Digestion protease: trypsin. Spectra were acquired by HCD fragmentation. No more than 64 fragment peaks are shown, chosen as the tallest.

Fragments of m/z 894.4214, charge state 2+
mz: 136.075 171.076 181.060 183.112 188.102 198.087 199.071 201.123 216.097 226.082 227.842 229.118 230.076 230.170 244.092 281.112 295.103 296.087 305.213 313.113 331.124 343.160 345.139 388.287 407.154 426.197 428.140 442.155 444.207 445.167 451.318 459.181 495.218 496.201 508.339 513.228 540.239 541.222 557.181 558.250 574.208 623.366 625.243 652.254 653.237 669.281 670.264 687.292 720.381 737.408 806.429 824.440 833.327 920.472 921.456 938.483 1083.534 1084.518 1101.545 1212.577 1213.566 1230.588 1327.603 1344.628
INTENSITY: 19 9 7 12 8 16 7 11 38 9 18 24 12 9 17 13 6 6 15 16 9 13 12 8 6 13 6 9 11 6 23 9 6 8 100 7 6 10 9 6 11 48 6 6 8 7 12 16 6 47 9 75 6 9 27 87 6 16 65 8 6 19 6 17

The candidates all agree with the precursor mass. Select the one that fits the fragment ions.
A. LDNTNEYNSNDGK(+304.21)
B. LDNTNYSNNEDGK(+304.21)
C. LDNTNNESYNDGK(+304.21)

A; LDNTNEYNSNDGK(+304.21).

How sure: very strong
Ions assigned: 451.318 -> y1 +K(+304.21); 508.339 -> y2 +G; 623.366 -> y3 +D; 737.408 -> y4 +N; 824.440 -> y5 +S; 938.483 -> y6 +N; 1101.545 -> y7 +Y; 1230.588 -> y8 +E; 1344.628 -> y9 +N; 229.118 -> b2 +LD; 343.160 -> b3 +N; 444.207 -> b4 +T; 558.250 -> b5 +N; 687.292 -> b6 +E; 720.381 -> y4-NH3; 806.429 -> y5-H2O; 920.472 -> y6-H2O; 921.456 -> y6-NH3; 1083.534 -> y7-H2O; 1084.518 -> y7-NH3; 1212.577 -> y8-H2O; 1213.566 -> y8-NH3; 1327.603 -> y9-NH3; 426.197 -> b4-H2O; 540.239 -> b5-H2O; 541.222 -> b5-NH3; 669.281 -> b6-H2O; 670.264 -> b6-NH3; 833.327 -> b7-NH3; 201.123 -> a2; 188.102 -> int. NT-CO; 198.087 -> int. NT-H2O; 216.097 -> int. NT; 226.082 -> int. NE-H2O; 230.076 -> int. DN; 244.092 -> int. NE; 313.113 -> int. DNT-H2O; 331.124 -> int. DNT; 345.139 -> int. TNE; 407.154 -> int. NEY; 445.167 -> int. DNTN; 459.181 -> int. NTNE; 136.075 -> Imm-Y; 305.213 -> whole tag